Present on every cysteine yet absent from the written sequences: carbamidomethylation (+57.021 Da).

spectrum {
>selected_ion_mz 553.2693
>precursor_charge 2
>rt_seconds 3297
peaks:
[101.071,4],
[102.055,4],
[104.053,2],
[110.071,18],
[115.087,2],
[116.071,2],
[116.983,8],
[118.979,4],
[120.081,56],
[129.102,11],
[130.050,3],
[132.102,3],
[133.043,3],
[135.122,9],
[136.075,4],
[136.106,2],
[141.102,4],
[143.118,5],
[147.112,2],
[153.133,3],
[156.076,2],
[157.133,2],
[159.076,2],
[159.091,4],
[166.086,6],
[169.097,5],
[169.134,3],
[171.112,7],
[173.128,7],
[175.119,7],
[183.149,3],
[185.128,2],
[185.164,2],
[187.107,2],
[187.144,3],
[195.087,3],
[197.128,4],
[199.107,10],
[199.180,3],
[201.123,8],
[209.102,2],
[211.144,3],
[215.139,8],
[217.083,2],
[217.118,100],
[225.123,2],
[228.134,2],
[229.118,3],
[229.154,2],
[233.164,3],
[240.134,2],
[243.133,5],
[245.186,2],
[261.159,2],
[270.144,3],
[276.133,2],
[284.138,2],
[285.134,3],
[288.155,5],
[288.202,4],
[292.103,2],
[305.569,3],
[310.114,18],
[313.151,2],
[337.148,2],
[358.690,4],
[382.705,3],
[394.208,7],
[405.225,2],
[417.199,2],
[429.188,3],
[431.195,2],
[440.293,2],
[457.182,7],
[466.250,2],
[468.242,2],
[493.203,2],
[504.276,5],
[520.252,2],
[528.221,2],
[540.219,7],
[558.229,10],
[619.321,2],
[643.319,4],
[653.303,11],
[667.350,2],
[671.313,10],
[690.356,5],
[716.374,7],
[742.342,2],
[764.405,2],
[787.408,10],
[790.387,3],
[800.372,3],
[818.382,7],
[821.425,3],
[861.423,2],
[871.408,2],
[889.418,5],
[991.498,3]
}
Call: DGHFTLFAPT
ID confidence: 99%
Mods: none
Chemical formula: C52H72N12O15
Calculated mass: 1104.5240 Da
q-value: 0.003
Cleavage: one end was not made by the enzyme
Order not fixed by the main ion series: D1-H3, P9-T10
Marked peaks:
* 102.055 = y1-H2O
* 110.071 = immonium H
* 120.081 = immonium F
* 141.102 = internal AP-CO
* 169.097 = internal AP
* 187.144 = internal TL-CO
* 195.087 = internal GH
* 197.128 = internal TL-H2O
* 199.107 = y2-H2O
* 215.139 = internal TL
* 217.118 = y2
* 233.164 = internal LF-CO
* 261.159 = internal LF
* 270.144 = y3-H2O
* 285.134 = internal HF
* 288.155 = y3
* 292.103 = b3-H2O
* 310.114 = b3
* 429.188 = a4
* 457.182 = b4
* 540.219 = b5-H2O
* 558.229 = b5
* 643.319 = a6
* 653.303 = b6-H2O
* 671.313 = b6
* 790.387 = a7
* 800.372 = b7-H2O
* 818.382 = b7
* 861.423 = a8
* 871.408 = b8-H2O
* 889.418 = b8

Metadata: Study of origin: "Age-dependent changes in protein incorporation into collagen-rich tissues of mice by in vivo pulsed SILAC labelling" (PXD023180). Organism of origin: Mus musculus. The sample: treatment: pulsed SILAC heavy lysine diet. Enzyme: trypsin. Fragmentation was carried out by HCD.